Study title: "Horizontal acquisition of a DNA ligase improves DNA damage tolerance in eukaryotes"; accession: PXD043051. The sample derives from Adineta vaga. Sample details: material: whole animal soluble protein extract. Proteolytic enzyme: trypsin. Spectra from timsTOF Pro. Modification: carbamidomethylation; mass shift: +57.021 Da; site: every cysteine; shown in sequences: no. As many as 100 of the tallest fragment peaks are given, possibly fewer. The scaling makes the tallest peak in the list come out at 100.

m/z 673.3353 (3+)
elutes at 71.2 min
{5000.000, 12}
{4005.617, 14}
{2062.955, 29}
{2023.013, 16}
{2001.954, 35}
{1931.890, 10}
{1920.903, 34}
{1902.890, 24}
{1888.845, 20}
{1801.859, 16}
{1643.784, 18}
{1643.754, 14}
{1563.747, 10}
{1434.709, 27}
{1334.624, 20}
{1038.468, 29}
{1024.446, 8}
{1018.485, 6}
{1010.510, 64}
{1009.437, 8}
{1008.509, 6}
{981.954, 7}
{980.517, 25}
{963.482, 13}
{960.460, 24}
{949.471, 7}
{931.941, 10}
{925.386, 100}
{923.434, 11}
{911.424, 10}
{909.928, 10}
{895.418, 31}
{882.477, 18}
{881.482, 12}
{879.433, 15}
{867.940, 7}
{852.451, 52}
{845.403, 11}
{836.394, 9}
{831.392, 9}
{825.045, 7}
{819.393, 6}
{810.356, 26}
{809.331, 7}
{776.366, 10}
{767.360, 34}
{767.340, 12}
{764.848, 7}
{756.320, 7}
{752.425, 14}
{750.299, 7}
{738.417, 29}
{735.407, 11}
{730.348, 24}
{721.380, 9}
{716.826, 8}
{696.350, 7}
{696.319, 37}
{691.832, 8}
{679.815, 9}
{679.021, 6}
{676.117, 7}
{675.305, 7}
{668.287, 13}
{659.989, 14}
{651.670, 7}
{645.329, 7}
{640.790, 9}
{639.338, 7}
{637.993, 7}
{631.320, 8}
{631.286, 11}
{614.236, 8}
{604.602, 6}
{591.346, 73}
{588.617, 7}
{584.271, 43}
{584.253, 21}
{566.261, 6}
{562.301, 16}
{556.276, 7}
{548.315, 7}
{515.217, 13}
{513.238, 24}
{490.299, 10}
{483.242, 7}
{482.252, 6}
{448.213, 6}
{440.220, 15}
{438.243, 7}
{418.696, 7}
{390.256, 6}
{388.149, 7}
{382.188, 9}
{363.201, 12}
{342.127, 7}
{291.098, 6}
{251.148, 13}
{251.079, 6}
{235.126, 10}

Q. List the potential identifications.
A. LHMMAPEDLQNFTTLTR
Confidence: 99%

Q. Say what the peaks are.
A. 251.15 (b2); 342.13 (int PED); 382.19 (b3); 482.25 (y8-NH3++); 490.30 (y4); 513.24 (b4); 556.28 (a5); 566.26 (b5-H2O); 584.27 (b5); 591.35 (y5); 640.79 (b11++); 721.38 (y6-NH3); 738.42 (y6); 764.85 (b13++); 810.36 (b7); 852.45 (y7); 925.39 (b8); 963.48 (y8-NH3); 980.52 (y8); 1038.47 (b9); 1434.71 (y12)

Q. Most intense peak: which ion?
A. The ion b8 accounts for m/z 925.386: the first 8 residues (LHMMAPED), charge 1+.

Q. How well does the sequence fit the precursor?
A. m/z calculated: 673.3326. Resulting error: +3.9 ppm.